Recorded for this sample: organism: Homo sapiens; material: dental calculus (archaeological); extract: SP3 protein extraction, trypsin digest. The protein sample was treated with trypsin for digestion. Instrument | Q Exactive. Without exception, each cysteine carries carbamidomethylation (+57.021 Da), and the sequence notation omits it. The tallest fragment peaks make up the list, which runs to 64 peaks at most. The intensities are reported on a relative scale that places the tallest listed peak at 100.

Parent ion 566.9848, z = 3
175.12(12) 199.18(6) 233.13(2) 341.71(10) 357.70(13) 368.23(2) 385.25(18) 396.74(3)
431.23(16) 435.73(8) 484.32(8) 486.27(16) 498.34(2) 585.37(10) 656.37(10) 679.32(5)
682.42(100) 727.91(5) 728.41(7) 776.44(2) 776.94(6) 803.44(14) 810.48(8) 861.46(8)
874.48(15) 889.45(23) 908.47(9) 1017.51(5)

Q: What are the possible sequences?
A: FPYRDPIQPSLPLR, 99%

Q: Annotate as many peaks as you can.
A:
mz,ion
175.12,y1
341.71,y6^2
368.23,y3-17
385.25,y3
396.74,y7-18^2
498.34,y4
585.37,y5
679.32,b5
682.42,y6
727.91,y12^2
728.41,y12^2 13C
776.44,y13^2
810.48,y7
861.46,a7
889.45,b7
1017.51,b8

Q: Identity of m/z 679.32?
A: m/z 679.32 is due to b5, that is, the first 5 residues (FPYRD), charge 1+.

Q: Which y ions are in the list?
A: y1, y3, y4, y5, y6, y7, y12 and y13.

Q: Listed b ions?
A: b5, b7 and b8.